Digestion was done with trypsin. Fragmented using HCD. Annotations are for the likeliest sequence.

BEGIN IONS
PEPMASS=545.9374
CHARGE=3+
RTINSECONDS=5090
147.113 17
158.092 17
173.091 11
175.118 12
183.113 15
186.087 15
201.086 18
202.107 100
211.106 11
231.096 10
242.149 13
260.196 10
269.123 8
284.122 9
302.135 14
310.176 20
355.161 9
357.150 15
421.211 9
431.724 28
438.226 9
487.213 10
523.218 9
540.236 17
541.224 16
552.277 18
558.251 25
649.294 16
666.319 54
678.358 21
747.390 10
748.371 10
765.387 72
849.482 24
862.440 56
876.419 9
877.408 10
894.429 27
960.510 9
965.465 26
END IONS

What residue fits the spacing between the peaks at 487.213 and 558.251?
gap=71.038; residue=alanine (A); residue mass=71.037

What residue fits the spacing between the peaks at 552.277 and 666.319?
The residue matching the gap of 114.042 is asparagine (N), residue mass 114.043.

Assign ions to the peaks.
765.387: y6
666.319: y5
894.429: y7
965.465: y8
558.251: b6
310.176: y2
552.277: y4
201.086: internal EA
147.113: y1
158.092: a2
540.236: b6-H2O
541.224: b6-NH3
649.294: y5-NH3
357.150: internal NNQ
186.087: b2
302.135: internal ATE
173.091: internal AT
211.106: y3-NH3^2+
231.096: internal TE
487.213: b5
877.408: y7-NH3
284.122: internal ATE-H2O
421.211: y3-NH3
876.419: y7-H2O
269.123: b3-H2O

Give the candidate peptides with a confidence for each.
NATEAALAEVNNQYK 0.99

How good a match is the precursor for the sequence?
The theoretical value, m/z 545.9373, yields a relative error of +0.2 ppm.